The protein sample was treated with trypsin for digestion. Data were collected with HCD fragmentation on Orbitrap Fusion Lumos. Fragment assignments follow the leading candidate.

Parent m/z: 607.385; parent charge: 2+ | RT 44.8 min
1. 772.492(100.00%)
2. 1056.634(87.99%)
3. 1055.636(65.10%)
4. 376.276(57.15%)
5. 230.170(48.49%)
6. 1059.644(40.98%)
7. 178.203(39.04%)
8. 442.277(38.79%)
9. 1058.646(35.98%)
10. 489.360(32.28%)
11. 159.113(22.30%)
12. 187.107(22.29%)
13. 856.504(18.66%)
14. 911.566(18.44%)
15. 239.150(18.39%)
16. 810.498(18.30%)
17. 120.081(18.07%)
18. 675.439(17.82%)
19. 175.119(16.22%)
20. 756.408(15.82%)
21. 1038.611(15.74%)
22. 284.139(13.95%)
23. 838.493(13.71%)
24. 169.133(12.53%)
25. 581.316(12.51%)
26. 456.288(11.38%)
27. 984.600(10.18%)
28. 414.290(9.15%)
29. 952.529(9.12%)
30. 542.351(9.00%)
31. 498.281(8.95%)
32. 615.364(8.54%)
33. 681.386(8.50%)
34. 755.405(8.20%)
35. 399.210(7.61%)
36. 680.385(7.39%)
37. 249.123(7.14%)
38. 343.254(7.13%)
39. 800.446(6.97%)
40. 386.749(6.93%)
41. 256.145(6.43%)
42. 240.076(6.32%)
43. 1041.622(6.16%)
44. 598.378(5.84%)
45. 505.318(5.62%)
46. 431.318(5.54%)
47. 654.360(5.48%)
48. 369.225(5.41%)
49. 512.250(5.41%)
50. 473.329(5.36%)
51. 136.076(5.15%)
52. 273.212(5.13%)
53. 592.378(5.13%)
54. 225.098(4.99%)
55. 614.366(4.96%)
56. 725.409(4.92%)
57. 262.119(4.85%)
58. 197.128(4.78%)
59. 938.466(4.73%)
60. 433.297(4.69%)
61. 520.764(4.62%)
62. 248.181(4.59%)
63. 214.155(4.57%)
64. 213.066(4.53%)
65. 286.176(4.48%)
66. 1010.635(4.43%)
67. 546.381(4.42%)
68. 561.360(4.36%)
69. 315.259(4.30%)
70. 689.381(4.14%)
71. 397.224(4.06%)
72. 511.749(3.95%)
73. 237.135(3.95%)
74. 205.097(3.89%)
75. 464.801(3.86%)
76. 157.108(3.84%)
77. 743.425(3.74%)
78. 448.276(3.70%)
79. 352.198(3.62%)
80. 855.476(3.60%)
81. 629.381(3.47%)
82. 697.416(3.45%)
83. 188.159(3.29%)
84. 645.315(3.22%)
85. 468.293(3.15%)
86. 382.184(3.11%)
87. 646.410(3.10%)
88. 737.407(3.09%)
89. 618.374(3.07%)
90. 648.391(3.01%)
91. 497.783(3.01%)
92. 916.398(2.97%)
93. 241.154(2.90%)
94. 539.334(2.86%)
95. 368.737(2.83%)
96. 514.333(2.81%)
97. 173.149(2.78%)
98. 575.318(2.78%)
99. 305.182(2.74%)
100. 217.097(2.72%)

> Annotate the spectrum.
376.276: y1, 489.360: y2, 675.439: y3, 772.492: y4, 386.749: y4(2+), 464.801: y5(2+), 514.333: y6(2+), 187.107: b2, 286.176: b3, 442.277: b4, 539.334: b5, 725.409: b6, 838.493: b7, 911.566: y5-17, 456.288: y5-17(2+), 1010.635: y6-17, 159.113: a2, 697.416: a6, 810.498: a7, 598.378: p-18(2+), 397.224: internal-PWI, 230.170: intact tag

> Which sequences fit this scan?
- SVVRPWIK(tmt): 98%

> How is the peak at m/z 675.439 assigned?
The peak at m/z 675.439 is the ion y3, which here means the last 3 residues (WIK), charge 1+.

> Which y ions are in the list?
y1, y2, y3, y4, y5 and y6.

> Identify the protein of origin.
Histidine ammonia-lyase (Hal, P35492), residues 585 to 592.

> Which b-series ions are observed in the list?
b2, b3, b4, b5, b6 and b7.